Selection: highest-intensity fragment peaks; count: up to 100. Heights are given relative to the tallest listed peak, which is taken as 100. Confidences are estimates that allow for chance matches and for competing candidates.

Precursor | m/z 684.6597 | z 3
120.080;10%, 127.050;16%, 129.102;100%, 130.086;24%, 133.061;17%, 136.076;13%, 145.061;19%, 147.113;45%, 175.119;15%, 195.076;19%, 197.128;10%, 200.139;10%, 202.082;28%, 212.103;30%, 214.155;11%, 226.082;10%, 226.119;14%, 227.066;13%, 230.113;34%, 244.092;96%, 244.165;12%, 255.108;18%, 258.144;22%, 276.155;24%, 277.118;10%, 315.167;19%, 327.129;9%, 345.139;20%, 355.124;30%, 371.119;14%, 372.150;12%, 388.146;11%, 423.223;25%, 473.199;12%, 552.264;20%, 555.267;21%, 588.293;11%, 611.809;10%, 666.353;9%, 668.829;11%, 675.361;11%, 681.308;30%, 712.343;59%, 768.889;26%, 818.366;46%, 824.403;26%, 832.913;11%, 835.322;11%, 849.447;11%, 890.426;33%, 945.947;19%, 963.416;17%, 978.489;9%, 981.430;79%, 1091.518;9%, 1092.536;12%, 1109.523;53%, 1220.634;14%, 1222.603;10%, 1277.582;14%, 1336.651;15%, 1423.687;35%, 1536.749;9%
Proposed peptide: (carb)-TQDQISNIKYHEEFEK
Estimated probability: 99%
Mods: carbamylation on the N-terminus
Formula: C89H134N24O32
Mass error: -1.1 ppm
Explained intensity: 72%
Taxon: Homo sapiens
Stretches of unproven order: none
Ions assigned: 147.113 (y1 +K), 276.155 (y2 +E), 423.223 (y3 +F), 552.264 (y4 +E), 681.308 (y5 +E), 818.366 (y6 +H), 981.430 (y7 +Y), 1109.523 (y8 +K), 555.267 (y8++), 1222.603 (y9 +I), 611.809 (y9++), 1336.651 (y10 +N), 668.829 (y10++), 1423.687 (y11 +S), 712.343 (y11++), 768.889 (y12++ +I), 832.913 (y13++ +Q), 890.426 (y14++ +D), 145.061 (b1 +(carb)-T), 388.146 (b3 +QD), 129.102 (y1-H2O), 130.086 (y1-NH3), 258.144 (y2-H2O), 963.416 (y7-H2O), 1091.518 (y8-H2O), 824.403 (y13-NH3++), 945.947 (y15-NH3++), 255.108 (b2-H2O), 371.119 (b3-NH3), 202.082 (int SN), 244.092 (int QD), 277.118 (int EF), 315.167 (int ISN), 372.150 (int QDQ), 120.080 (imm. F), 136.076 (imm. Y)

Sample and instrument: The sample was taken from Homo sapiens. Conditions of this sample: clinical group: histologically normal; time: adult; material: natural killer cells; extract: basic reversed-phase peptide fractionation; method: basic reversed-phase fractionation, LTQ Orbitrap Elite; fraction: 21. The enzyme used for digestion was trypsin. Tandem mass spectra were obtained by HCD.